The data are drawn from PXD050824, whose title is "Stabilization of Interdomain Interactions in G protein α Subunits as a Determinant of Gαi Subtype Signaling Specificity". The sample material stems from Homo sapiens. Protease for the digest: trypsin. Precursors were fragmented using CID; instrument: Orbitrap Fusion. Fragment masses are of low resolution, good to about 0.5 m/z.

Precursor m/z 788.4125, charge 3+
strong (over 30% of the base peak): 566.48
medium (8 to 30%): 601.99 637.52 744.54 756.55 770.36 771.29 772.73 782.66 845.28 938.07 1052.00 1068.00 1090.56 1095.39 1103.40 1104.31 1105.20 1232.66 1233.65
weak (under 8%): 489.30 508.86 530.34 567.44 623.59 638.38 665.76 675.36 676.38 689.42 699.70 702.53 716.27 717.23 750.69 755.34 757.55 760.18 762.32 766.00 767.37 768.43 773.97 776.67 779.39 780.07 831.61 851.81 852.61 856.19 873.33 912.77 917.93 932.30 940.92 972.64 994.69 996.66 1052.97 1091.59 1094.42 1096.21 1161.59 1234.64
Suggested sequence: (tmt)-GNEK(tmt)EDAAGTSGLGELNSR
Assignment confidence: almost certain, 99%
Modified residues: a TMT 6/10/11-plex tag on the N-terminus and a TMT 6/10/11-plex tag on K4
Elemental formula: C91[13C]8H165N27[15N]2O37
Calculated mass: 2362.2130 Da
Precursor error: +1.1 ppm
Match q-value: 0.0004
Species: Homo sapiens
Neutral mass: 2362.216 Da
Residues the ladder does not order: G1-E3, K4-D6, G9-L13, G14-E15
Fragment matches:
- 489.30: y4
- 530.34: b3
- 566.48: b6^2+
- 601.99: b7^2+
- 637.52: b8^2+
- 675.36: y6
- 676.38: y6 iso1
- 770.36: y7-H2O
- 771.29: y7-H2O iso1
- 782.66: p-H2O^3+
- 845.28: y8 or b13^2+
- 938.07: b15^2+
- 994.69: b16^2+
- 1052.00: b17^2+
- 1090.56: y11
- 1091.59: y11 iso1
- 1095.39: b18^2+
- 1161.59: y12
- 1232.66: y13
- 1233.65: y13 iso1